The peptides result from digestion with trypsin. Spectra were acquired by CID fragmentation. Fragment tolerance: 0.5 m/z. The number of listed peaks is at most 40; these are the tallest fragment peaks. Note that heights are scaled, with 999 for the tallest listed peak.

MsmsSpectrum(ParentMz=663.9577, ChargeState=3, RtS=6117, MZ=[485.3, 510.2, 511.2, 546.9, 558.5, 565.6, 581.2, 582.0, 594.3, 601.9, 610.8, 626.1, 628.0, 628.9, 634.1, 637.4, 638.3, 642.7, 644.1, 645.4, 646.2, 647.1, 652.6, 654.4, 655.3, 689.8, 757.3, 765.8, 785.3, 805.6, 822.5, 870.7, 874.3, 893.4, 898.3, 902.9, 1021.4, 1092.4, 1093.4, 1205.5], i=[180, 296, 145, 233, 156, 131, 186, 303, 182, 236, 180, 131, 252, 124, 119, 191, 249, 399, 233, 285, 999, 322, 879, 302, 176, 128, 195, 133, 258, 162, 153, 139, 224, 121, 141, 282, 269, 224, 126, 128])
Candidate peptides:
- ADC(cam)LDDLAFAIM(ox)QEM(ox)SK | very high
Modified residues: carbamidomethylation on C3, oxidation on M12 and oxidation on M15
Chemical formula: C82H132N20O31S3
Monoisotopic mass: 1988.8530 Da
Mass error: -0.8 ppm
Bonds covered: 10 of 16
Residues whose order the peaks leave open: A1-D2, D5-A8, M15-K17
Peaks accounted for:
485.3  y8++
510.2  y4
546.9  b10++
594.3  y10++ or b11-H2O++
638.3  y5
765.8  y13++
785.3  y6
805.6  b14++
822.5  y14++
874.3  b8
898.3  y7
902.9  y15++
1021.4  b9
1092.4  b10
1093.4  b10 13C
1205.5  b11